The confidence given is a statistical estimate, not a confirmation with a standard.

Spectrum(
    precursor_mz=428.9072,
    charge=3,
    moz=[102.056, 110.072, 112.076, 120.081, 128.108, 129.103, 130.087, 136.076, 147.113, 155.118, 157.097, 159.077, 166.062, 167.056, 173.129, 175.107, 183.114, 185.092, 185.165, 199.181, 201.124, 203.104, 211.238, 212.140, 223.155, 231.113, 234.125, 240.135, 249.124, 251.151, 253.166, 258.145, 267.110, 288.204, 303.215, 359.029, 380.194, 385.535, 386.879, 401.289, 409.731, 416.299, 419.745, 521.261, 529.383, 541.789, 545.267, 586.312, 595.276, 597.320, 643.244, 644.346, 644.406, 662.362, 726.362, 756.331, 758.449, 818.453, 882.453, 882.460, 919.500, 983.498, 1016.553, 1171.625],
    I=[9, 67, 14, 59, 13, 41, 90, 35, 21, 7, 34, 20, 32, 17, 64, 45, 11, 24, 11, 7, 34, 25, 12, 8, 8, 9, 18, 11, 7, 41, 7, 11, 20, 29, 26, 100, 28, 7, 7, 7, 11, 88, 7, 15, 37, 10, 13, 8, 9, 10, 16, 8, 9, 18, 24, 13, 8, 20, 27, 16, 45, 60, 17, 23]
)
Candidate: IHEFNDIIRK, 0.99
PTMs: none; Molecular formula: C58H93N17O16; Error: +0.9 ppm; Matched intensity: 38%; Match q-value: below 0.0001; Source protein: Uncharacterized protein YrhF (yrhF, O05398); Location: 5-14; Measured neutral mass: 1283.700 Da; Residues the ladder does not order: none
Ions assigned: 130.087: y1-17, 416.299: y3, 110.072: imm. H, 120.081: imm. F, 251.151: b2, 129.103: y1-18, 529.383: y4, 380.194: b3, 303.215: y2, 1171.625: y9, 147.113: y1, 1016.553: y8-18, 756.331: b6, 102.056: imm. E, 644.406: y5, 586.312: y9^2+, 223.155: a2, 758.449: y6

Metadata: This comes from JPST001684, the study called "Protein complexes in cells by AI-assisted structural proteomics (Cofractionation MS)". The sample was sourced from Bacillus subtilis subsp. subtilis str. 168. Recorded for this sample: strain: 168. The protease used was trypsin. The spectra were recorded on Q Exactive.